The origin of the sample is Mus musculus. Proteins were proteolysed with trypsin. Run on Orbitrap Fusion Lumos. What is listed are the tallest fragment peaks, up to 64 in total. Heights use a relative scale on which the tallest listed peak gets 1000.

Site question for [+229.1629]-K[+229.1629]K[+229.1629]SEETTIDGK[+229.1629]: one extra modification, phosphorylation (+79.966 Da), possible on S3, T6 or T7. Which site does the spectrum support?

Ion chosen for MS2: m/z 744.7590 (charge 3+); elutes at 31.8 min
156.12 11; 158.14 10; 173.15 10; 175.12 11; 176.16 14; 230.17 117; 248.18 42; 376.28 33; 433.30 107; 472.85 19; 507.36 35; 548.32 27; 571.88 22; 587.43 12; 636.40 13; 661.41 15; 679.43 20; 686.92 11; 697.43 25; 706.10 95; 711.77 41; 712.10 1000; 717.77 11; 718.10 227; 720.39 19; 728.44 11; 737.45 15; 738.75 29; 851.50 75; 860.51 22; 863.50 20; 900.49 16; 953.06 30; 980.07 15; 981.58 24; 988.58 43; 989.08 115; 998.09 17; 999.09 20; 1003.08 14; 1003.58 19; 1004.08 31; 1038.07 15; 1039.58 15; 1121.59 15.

y6 at 863.50 and y8 at 1121.59: consistent with S3, not with T6. A fit to y6 at 863.50 and y8 at 1121.59 is obtained with S3 and not with T7. The modification is on S3: [+229.1629]-K[+229.1629]K[+229.1629]S[+79.9663]EETTIDGK[+229.1629].

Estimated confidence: 0.99
Labelled peaks: 376.28: y1 +K[+229.1629] | 433.30: y2 +G | 548.32: y3 +D | 661.41: y4 +I | 863.50: y6 +TT | 1121.59: y8 +EE | 587.43: b1 +[+229.1629]-K[+229.1629] | 472.85: b2²⁺ +K[+229.1629] | 900.49: b9²⁺ | 507.36: b3-H3PO4²⁺ | 571.88: b4-H3PO4²⁺ | 636.40: b5-H3PO4²⁺ | 686.92: b6-H3PO4²⁺ | 737.45: b7-H3PO4²⁺ | 851.50: b9-H3PO4²⁺ | 712.10: prec-H3PO4³⁺ | 738.75: prec-H2O³⁺ | 230.17: tag ion